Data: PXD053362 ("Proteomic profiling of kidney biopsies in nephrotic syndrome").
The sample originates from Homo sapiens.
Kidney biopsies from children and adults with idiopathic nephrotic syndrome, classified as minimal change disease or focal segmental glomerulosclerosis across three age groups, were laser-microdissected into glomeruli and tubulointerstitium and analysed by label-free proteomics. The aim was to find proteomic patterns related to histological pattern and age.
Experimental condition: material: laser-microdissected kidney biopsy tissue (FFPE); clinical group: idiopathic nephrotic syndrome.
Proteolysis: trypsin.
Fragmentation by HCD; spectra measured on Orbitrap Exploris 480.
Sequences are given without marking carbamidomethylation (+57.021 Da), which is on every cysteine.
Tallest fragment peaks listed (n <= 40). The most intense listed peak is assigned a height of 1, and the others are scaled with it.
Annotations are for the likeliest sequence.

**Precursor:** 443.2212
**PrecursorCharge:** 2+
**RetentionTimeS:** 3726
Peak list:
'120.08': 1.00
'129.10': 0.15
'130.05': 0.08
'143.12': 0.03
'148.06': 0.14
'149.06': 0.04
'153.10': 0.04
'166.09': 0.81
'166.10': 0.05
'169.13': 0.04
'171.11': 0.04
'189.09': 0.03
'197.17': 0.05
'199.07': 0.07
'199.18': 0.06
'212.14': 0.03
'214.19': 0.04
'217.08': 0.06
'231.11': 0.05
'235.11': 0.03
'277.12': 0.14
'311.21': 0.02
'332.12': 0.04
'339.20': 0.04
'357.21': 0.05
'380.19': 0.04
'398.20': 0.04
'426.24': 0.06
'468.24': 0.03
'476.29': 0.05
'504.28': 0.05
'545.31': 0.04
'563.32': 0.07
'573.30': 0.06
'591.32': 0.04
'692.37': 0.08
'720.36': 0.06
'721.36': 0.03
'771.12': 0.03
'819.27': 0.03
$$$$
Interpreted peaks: Imm-F = 120.08 | y1 = 166.09 | internal SE-CO = 189.09 | internal SE-H2O = 199.07 | a2 = 214.19 | internal SE = 217.08 | internal FS = 235.11 | y2-H2O = 277.12 | b3-H2O = 339.20 | b3 = 357.21 | a4 = 476.29 | b4 = 504.28 | a5 = 563.32 | b5-H2O = 573.30 | b5 = 591.32 | a6 = 692.37 | b6 = 720.36
Best match: KIDFSEF
Match probability: 90%
Competing matches: n/a
Calculated monoisotopic mass: 884.4280 Da | Explained intensity: 70% | Cleavages seen: 4 of 6 | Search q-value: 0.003 | Observed mass: 884.428 Da | Order not fixed by the main ion series: K1-D3